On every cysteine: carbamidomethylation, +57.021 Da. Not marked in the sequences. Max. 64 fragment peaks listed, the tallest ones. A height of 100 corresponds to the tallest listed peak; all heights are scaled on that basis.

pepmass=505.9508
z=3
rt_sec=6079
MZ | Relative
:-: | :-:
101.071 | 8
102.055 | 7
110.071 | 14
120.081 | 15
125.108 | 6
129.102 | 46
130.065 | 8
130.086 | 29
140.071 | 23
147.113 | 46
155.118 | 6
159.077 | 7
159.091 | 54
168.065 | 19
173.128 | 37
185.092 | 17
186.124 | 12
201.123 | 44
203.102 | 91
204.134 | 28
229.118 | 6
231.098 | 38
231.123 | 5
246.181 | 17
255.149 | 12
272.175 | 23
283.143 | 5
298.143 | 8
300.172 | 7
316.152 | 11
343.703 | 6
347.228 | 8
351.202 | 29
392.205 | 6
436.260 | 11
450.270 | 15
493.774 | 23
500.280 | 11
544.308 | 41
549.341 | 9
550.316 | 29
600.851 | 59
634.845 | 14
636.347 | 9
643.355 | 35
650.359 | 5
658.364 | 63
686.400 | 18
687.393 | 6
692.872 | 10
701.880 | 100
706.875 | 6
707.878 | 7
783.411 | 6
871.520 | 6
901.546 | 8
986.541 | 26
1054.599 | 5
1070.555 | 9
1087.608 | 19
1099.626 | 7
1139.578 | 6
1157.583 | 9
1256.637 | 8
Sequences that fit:
- LSDIGEGIREVTVK | 99%
Mods: none | Elemental formula: C65H114N18O23 | Calculated mass: 1514.8304 Da | Precursor mass error: +0.1 ppm | Explained intensity: 45% | Bonds covered: 9 of 13 | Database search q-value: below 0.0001 | Protein match: Lipoamide acyltransferase component of branched-chain alpha-keto acid dehydrogenase complex, mitochondrial (DBT, P11182) | Neutral mass: 1514.831 Da | Stretches of unproven order: G5-E6, G7-E10
Fragment matches:
ion	m/z
immonium E	102.055
y1-H2O	129.102
y1-NH3	130.086
y1	147.113
a2	173.128
b2	201.123
internal DI	229.118
y2	246.181
b3-H2O	298.143
b3	316.152
y3	347.228
precursor-NH3+++	500.280
y10++	544.308
y11++	600.851
y12++	658.364
y13-H2O++	692.872
y13++	701.880
y8	901.546
b10	1070.555
y10	1087.608
Another precursor seems to contribute: TEWLDGKHVVFGK [z=3] - y2 204.134, b2 231.098, y3 351.202, y4 450.270, y5 549.341, y6 686.400, y9 986.541, y10 1099.626

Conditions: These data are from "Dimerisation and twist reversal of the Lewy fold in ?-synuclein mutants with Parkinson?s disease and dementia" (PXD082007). Sample from Homo sapiens. Sample details: material: brain; extract: sarkosyl-insoluble fraction; clinical group: Parkinson's disease; method: label-free LC-MS/MS, Q Exactive Plus. Digestion: trypsin. Spectra were acquired by HCD fragmentation.